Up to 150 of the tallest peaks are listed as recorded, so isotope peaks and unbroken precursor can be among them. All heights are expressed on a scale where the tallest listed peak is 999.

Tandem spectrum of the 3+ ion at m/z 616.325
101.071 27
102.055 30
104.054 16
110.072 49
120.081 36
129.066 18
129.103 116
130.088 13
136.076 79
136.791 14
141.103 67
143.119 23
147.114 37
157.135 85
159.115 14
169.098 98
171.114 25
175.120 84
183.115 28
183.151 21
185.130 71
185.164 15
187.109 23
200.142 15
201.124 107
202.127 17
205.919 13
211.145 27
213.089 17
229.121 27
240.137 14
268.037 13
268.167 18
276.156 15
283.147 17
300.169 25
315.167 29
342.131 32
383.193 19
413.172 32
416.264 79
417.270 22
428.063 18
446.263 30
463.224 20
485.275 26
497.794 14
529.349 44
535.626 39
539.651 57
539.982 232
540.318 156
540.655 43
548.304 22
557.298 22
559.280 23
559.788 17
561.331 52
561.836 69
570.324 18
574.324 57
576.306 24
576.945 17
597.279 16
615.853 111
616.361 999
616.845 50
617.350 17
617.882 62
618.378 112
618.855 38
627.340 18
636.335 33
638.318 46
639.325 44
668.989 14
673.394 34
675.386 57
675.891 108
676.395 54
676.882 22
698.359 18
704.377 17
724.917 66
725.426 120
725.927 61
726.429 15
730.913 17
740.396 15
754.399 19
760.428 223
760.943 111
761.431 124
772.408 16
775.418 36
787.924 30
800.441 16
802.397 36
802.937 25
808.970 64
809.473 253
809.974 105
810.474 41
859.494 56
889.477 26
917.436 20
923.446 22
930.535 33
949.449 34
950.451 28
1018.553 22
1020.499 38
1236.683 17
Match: ALYDLPDEAVSVQAVEK
Est. probability: 99%
Mods: none | Molecular formula: C82H131N19O29 | Calculated monoisotopic mass: 1845.9360 Da | Matched intensity: 20% | Cleavages seen: 11 of 16 | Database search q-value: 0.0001 | Precursor neutral mass: 1845.953 Da
Assigned peaks:
* 101.071 = Imm-Q
* 102.055 = Imm-E
* 129.103 = y1-H2O
* 130.088 = y1-NH3
* 136.076 = Imm-Y
* 147.114 = y1
* 157.135 = a2
* 185.130 = b2
* 276.156 = y2
* 315.167 = SVQ internal
* 342.131 = PDE internal
* 413.172 = PDEA internal
* 446.263 = y4
* 463.224 = b4
* 557.298 = y5-NH3
* 574.324 = y5
* 576.306 = b5
* 636.335 = y12++
* 673.394 = y6
* 760.428 = y7
* 761.431 = y7 isotope
* 859.494 = y8
* 917.436 = b8
* 930.535 = y9

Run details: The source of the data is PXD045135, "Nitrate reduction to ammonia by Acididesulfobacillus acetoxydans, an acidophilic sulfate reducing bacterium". The sample was obtained from Acididesulfobacillus acetoxydans. Cells sonicated, proteins reduced, alkylated, captured by protein aggregation capture, trypsin digested, C8 cleanup; nanoLC EASY-nLC1000 C18 50 min gradient, Orbitrap Exploris 480 DDA, MaxQuant LFQ. Sample details: strain: DSM 29876; material: cells; medium: anoxic basal medium with glycerol and yeast extract; time: mid-exponential phase; treatment: nitrate as electron acceptor (20 mM nitrate). Cleavage enzyme: trypsin. Instrument and fragmentation method: Orbitrap Exploris 480, HCD.